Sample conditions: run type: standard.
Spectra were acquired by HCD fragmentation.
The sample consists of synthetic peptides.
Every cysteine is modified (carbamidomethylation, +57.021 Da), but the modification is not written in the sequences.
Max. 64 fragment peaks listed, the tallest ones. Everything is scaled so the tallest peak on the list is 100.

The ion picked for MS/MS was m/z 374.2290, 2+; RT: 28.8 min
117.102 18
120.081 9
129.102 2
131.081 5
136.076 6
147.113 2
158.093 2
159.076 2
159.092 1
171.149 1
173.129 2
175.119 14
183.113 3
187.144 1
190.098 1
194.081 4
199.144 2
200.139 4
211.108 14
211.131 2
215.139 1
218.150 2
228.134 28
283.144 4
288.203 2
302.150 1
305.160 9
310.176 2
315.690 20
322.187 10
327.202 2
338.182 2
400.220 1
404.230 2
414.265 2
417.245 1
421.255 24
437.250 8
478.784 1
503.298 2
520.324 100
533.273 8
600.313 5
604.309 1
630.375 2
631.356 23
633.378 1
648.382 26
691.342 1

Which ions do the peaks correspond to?
y4 520.324; b2 228.134; y5 648.382; y3 421.255; y5-NH3 631.356; y1 175.119; b2-NH3 211.108; y2 322.187; y2-NH3 305.160; Imm-F 120.081; a2 200.139; b3 327.202; y4-NH3 503.298; y1-NH3 158.093; y3-NH3 404.230; int VV 199.144; b3-NH3 310.176; int VV-CO 171.149

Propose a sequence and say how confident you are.
#1 VQVVFR [99%]

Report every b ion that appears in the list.
b2 and b3.

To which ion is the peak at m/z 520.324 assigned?
m/z 520.324: y4, the last 4 residues (VVFR), charge 1+.

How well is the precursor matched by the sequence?
Calculated m/z 374.2292 implies an error of -0.6 ppm.

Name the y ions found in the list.
y1, y2, y3, y4 and y5.